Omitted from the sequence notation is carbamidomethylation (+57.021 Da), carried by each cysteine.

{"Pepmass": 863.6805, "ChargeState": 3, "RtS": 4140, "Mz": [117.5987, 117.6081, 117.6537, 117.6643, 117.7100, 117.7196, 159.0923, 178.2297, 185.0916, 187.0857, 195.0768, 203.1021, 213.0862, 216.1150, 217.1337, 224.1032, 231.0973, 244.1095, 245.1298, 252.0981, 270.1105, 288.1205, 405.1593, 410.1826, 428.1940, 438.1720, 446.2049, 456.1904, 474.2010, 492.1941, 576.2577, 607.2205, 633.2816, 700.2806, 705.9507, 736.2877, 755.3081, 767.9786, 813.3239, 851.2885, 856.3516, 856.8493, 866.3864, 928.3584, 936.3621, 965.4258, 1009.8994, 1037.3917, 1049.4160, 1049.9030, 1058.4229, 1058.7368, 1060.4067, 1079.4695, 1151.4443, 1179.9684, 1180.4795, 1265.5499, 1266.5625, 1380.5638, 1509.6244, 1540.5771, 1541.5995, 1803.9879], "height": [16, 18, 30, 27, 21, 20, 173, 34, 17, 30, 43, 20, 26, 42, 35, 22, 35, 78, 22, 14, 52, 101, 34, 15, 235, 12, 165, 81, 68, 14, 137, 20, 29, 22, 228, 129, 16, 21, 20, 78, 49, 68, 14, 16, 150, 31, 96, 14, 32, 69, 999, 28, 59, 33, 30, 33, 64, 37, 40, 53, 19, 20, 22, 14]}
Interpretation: ETGWPFCSDEDWNTKCPSGCR
Confidence: 0.99
Next best: none
Elemental formula: C108H153N31O38S3 | Error: +1.6 ppm | Matched intensity: 74% | Observed mass: 2588.020 Da | Order not fixed by the main ion series: E1-T2, S8-D9, T14-K15, P17-R21
Peak labels:
m/z 1058.4229: y17(2+)
m/z 159.0923: Imm-W
m/z 446.2049: a4
m/z 936.3621: y15(2+)
m/z 576.2577: y5
m/z 736.2877: y6
m/z 288.1205: b3
m/z 1009.8994: y16(2+)
m/z 456.1904: b4-18
m/z 244.1095: int GW
m/z 1049.9030: y17-17(2+)
m/z 856.8493: y14(2+)+i
m/z 474.2010: b4
m/z 1180.4795: y19(2+)+i
m/z 1380.5638: y11
m/z 270.1105: b3-18
m/z 856.3516: y14(2+)
m/z 216.1150: int GW-28
m/z 1266.5625: y10+i
m/z 1265.5499: y10
m/z 231.0973: b2
m/z 217.1337: int PF-28
m/z 405.1593: int PFC
m/z 1079.4695: y9
m/z 1179.9684: y19(2+)
m/z 1049.4160: y17-18(2+)
m/z 965.4258: y8
m/z 1151.4443: y18(2+)
m/z 633.2816: y10(2+)
m/z 213.0862: b2-18
m/z 245.1298: int PF
m/z 767.9786: y18(3+)
m/z 203.1021: a2
m/z 607.2205: int PFCSD
m/z 1509.6244: y12
m/z 185.0916: int PS
m/z 755.3081: y12(2+)
m/z 492.1941: int PFCS

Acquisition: The peptides come from proteins digested with trypsin. The fragmentation method was HCD, and the measurements were made on Orbitrap Fusion Lumos.